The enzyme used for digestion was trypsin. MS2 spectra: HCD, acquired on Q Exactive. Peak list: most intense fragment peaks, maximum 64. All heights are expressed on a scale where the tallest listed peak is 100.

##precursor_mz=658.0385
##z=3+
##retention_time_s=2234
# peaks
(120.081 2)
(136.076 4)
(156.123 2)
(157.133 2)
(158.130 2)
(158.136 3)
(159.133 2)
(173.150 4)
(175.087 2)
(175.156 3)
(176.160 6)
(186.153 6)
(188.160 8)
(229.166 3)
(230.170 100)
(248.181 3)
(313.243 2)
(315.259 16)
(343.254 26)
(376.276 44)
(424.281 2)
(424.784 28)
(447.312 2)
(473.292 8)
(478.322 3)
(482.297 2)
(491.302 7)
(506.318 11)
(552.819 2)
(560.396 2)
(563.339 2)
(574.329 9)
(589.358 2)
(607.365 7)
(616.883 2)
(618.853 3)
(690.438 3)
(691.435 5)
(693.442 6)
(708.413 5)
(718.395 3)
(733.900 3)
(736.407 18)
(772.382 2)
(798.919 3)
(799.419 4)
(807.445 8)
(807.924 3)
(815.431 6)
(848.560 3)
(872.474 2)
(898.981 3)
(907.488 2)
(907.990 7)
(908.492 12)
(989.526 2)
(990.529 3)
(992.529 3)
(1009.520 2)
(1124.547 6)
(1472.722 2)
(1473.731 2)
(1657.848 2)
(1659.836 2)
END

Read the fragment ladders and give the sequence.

Precursor: m/z 658.0385; charge: 3+; neutral mass: 1971.094 Da.

Here is the y series, read from the C-terminus and starting from water plus a proton (19.018):
y1 376.276: +357.258 = K(+229.16)
y2 491.302: +115.026 = D
y3 848.560: +357.258 = K(+229.16)
Beyond the last y ion, up to the whole peptide (MH+): 1123.54 = a gap, not read here

Here is the b series, read from the N-terminus and starting from a proton (1.007):
b1 343.254: +342.247 = L/I with the terminal +229.16
b2 506.318: +163.064 = Y
b3 607.365: +101.047 = T
b4 736.407: +129.042 = E
b5 807.445: +71.038 = A
b? 1009.520: +202.075 = a gap, perhaps A + M, or D + S
b? 1124.547: +115.027 = D
Spacing between the final b ion and MH+ minus water: 829.54 = a gap, not read here

Putting the steps together: [TMT6plex]-LYTEA{202.075}DK[TMT6plex]DK[TMT6plex]. This is not a full sequence. Each L may be isoleucine.

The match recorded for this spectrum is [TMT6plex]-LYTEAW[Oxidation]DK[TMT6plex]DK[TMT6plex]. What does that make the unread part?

W[Oxidation] weighs 202.074, for the gap of 202.075.
Its calculated mass is 1971.092 Da, and the precursor gives 1971.094.

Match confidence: strong
Peak identities: 136.08 = imm. Y; 230.17 = intact tag; 315.26 = a1; 343.25 = b1; 376.28 = y1; 424.78 = y3 2+; 473.29 = y2-H2O; 478.32 = a2; 482.30 = y4 2+; 491.30 = y2; 506.32 = b2; 574.33 = y5-H2O 2+; 589.36 = b3-H2O; 607.37 = b3; 618.85 = y6 2+; 708.41 = a4; 718.40 = b4-H2O; 733.90 = y8 2+; 736.41 = b4; 798.92 = b9 2+; 799.42 = b9 2+ isotope; 807.45 = b5; 815.43 = y9 2+; 848.56 = y3; 1009.52 = b6; 1124.55 = b7